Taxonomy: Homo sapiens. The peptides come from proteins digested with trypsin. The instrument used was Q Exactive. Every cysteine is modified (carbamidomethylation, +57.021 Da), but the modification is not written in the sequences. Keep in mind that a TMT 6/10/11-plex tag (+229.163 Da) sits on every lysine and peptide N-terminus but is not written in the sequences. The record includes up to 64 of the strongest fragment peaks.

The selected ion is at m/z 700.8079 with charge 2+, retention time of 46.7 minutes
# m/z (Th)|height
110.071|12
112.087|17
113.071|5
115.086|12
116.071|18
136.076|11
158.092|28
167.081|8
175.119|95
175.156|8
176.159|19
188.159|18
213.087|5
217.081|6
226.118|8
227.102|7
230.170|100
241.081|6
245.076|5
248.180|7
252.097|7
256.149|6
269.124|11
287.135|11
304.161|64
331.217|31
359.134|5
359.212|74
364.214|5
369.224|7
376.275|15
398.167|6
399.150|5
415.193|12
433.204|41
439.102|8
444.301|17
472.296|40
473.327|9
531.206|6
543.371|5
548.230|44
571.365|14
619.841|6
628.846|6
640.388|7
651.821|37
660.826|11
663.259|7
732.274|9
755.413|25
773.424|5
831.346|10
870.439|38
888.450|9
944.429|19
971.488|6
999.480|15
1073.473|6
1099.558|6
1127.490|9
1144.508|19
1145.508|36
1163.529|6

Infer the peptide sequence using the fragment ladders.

The 2+ precursor at m/z 700.8079 corresponds to a neutral mass of 1399.601 Da.

y series (read from the C-terminus; start 19.018, water plus a proton):
y1 175.119: +156.101 = R
y2 304.161: +129.042 = E
y3 433.204: +129.043 = E
y4 548.230: +115.026 = D
y5 663.259: +115.029 = D
What is left from the last y ion to MH+: 737.35 = a stretch that the mass alone does not identify

b series read N-terminus first; origin at a proton (1.007):
b1 359.212: +358.205 = E with the terminal +229.16
b2 472.296: +113.084 = L/I
b3 571.365: +99.069 = V

Between the cleavages of b 571.365 and y 663.259, by the precursor mass: 166.99 = S(+79.97)

matched_peptide = ELVS[Phospho]DDEER; calculated_mass = 1399.607 Da. The masses do not tell L from I, so that choice is not read from the ladders.

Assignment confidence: 99%
Ions assigned: y1 at 175.119, y2 at 304.161, y3 at 433.204, y4 at 548.230, y5 at 663.259, b1 at 359.212, b2 at 472.296, b3 at 571.365, y1-NH3 at 158.092, y2-NH3 at 287.135, y3-H2O at 415.193, y4-NH3 at 531.206, y6-H3PO4 at 732.274, y7-H3PO4 at 831.346, y8-H3PO4 at 944.429, b4-H3PO4 at 640.388, b5-H3PO4 at 755.413, b6-H3PO4 at 870.439, b7-H3PO4 at 999.480, a1 at 331.217, a2 at 444.301, a3 at 543.371, precursor-H3PO4++ at 651.821, int. DE-CO at 217.081, int. DE at 245.076, imm R-NH3 at 112.087, intact tag at 230.170